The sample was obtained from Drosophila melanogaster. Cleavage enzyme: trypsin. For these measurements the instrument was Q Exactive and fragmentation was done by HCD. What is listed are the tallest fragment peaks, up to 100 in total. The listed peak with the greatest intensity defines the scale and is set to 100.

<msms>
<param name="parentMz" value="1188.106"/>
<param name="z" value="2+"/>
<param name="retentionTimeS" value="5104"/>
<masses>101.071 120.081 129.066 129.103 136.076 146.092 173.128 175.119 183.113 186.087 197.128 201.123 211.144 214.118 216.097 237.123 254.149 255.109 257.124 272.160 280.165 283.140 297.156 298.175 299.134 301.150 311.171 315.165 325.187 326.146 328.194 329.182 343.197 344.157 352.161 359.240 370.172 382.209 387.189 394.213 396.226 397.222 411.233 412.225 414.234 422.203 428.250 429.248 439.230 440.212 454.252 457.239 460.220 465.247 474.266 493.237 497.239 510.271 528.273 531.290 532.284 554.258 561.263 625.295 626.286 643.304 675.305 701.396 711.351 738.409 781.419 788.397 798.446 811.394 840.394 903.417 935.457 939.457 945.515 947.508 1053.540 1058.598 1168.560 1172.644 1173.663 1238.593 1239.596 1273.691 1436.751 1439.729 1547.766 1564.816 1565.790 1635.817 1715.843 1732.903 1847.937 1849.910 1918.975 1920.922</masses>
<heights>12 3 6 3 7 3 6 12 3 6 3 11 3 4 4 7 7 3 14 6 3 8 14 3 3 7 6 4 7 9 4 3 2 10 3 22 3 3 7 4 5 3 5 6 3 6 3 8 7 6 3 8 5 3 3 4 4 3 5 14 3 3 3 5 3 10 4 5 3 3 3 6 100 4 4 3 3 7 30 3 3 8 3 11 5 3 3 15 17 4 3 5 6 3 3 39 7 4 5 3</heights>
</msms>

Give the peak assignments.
{"175.12": "y1 +R", "359.24": "y3 +AL", "474.27": "y4 +D", "531.29": "y5 +G", "701.40": "y7 +GL", "798.45": "y8 +P", "945.52": "y9 +F", "1058.60": "y10 +L", "1172.64": "y11 +N", "1273.69": "y12 +T", "1436.75": "y13 +Y", "1564.82": "y14 +Q", "1732.90": "y16 +PA", "1847.94": "y17 +D", "1918.98": "y18 +A", "129.07": "b2 +AG", "257.12": "b3 +Q", "344.16": "b4 +S", "457.24": "b5 +L", "528.27": "b6 +A", "643.30": "b7 +D", "811.39": "b9 +PA", "939.46": "b10 +Q", "781.42": "y8-NH3", "326.15": "b4-H2O", "439.23": "b5-H2O", "440.21": "b5-NH3", "510.27": "b6-H2O", "625.30": "b7-H2O", "101.07": "a2", "429.25": "a5", "173.13": "internal SL-CO", "183.11": "internal SL-H2O", "186.09": "internal GQ", "201.12": "internal SL", "216.10": "internal QS", "254.15": "internal SLA-H2O", "272.16": "internal SLA", "297.16": "internal PAQ", "311.17": "internal QSL-H2O", "325.19": "internal PGLG", "329.18": "internal QSL", "387.19": "internal SLAD", "460.22": "internal PAQY", "561.26": "internal PAQYT", "675.31": "internal PAQYTN", "120.08": "imm. F", "136.08": "imm. Y"}

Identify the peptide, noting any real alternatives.
1. AGQSLADPAQYTNLFPGLGDALR	secure

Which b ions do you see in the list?
b2, b3, b4, b5, b6, b7, b9 and b10.